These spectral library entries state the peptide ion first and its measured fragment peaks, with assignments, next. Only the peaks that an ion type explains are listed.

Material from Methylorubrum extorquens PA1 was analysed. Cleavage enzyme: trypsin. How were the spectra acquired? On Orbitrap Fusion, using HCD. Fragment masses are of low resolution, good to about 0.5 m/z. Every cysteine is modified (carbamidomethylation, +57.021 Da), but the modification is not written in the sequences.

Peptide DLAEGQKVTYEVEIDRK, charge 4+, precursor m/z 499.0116
129.13 / 862 y1-H2O
136.15 / 1479 Y immonium
201.12 / 9999 a2
229.09 / 1931 b2
303.15 / 1066 y2
330.82 / 458 y5^2
380.27 / 1102 y6^2
418.24 / 733 y3
514.35 / 492 y4-NH3
522.38 / 876 y13^3
526.28 / 453 y8^2
531.31 / 2047 y4
532.31 / 784 y4 iso1
559.49 / 1363 y14-H2O^3
576.95 / 846 y9^2
589.19 / 3596 y15^3
642.26 / 731 y5-H2O
660.44 / 3069 y5
661.48 / 744 y5 iso1
690.46 / 597 y11^2
759.49 / 1404 y6
760.43 / 561 y6 iso1
782.90 / 1037 y13^2
888.58 / 868 y7
1152.64 / 419 y9
ID confidence: 99%

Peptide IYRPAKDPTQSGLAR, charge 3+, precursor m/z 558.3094
175.20 / 1698 y1
415.31 / 4506 y8^2 or b3-H2O
422.96 / 3017 b7^2
471.29 / 1766 b8^2
472.66 / 2202 y9^2
503.27 / 6725 y5
512.75 / 3181 b9-H2O^2
522.01 / 2552 b9^2
530.23 / 2991 b4
552.57 / 9999 parent-H2O^3
631.52 / 4992 y6
632.50 / 1710 y6 iso1
699.07 / 2128 y13^2
711.41 / 1356 b6-H2O
732.32 / 2462 y7
780.70 / 3776 y14^2
829.43 / 3295 y8
844.61 / 6860 b7
ID confidence: 99%